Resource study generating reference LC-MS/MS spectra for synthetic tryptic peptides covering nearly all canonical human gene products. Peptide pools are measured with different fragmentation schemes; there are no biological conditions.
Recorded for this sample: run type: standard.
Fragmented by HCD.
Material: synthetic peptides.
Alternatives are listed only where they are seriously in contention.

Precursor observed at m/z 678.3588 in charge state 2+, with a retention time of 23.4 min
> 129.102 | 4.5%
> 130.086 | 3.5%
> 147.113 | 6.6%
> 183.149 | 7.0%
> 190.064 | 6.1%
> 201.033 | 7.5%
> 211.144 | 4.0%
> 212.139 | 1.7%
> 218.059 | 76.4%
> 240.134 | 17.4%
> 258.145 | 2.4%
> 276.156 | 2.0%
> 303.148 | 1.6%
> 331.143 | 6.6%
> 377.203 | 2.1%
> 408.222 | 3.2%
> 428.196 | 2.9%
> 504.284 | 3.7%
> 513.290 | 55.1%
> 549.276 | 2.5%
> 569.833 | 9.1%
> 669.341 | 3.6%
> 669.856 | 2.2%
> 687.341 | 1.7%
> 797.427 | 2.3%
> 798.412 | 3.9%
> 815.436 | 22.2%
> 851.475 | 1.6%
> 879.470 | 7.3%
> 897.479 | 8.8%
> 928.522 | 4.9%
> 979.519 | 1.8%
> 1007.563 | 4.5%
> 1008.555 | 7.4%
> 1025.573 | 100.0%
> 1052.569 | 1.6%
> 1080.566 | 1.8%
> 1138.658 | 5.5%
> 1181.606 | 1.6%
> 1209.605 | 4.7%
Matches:
* GC(cam)IPLPRGQTEK - 99%
Molecular formula: C57H98N18O18S; Precursor error: +0.2 ppm; Observed mass: 1354.703 Da; Order not fixed by the main ion series: G1-C2, P6-Q9
Labelled peaks: 129.102 = y(1)-18; 130.086 = y(1)-17; 147.113 = y(1); 183.149 = int IP-28; 190.064 = a(2); 211.144 = int IP; 218.059 = b(2); 258.145 = y(2)-18; 276.156 = y(2); 303.148 = a(3); 331.143 = b(3); 377.203 = y(3); 408.222 = y(7)^2+; 428.196 = b(4); 504.284 = y(9)-18^2+; 513.290 = y(9)^2+; 569.833 = y(10)^2+; 797.427 = y(7)-18; 798.412 = y(7)-17; 815.436 = y(7); 928.522 = y(8); 979.519 = b(9); 1007.563 = y(9)-18; 1008.555 = y(9)-17; 1025.573 = y(9); 1052.569 = a(10); 1080.566 = b(10); 1138.658 = y(10); 1181.606 = a(11); 1209.605 = b(11)